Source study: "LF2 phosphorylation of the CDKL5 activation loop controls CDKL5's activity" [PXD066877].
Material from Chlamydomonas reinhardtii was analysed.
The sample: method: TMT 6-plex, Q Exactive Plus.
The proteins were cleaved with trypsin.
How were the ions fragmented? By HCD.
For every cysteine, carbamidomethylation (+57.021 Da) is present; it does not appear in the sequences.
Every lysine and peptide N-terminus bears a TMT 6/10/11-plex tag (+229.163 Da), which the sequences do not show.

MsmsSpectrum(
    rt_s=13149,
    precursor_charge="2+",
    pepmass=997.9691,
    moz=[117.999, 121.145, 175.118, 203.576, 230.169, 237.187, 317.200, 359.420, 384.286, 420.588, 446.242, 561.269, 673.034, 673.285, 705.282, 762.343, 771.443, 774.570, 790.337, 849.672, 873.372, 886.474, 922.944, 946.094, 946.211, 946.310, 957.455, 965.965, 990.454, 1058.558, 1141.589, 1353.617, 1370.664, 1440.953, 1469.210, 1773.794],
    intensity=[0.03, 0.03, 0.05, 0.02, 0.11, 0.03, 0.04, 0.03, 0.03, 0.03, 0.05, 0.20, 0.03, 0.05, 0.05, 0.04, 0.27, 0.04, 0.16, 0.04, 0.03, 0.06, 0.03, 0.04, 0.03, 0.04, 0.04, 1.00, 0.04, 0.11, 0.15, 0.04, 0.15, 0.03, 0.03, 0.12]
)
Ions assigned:
965.965 precursor-CH4SO++
771.443 y8
561.269 b3
790.337 b5
1370.664 y14-CH4SO
1141.589 y12-CH4SO
230.169 tag ion
1058.558 y11
886.474 y9
175.118 y1
446.242 b2
762.343 a5
317.200 b1
873.372 b6-CH4SO
Proposed peptides:
1. SEDNDM(+15.99)ATDNAVAALGR 99%
Modified residues: oxidation on M6 | Chemical formula: C76[13C]4H132N23[15N]O33S | Theoretical neutral mass: 1993.9214 Da | Error: +1.1 ppm | Share of listed intensity explained: 74% | Taxon: Chlamydomonas reinhardtii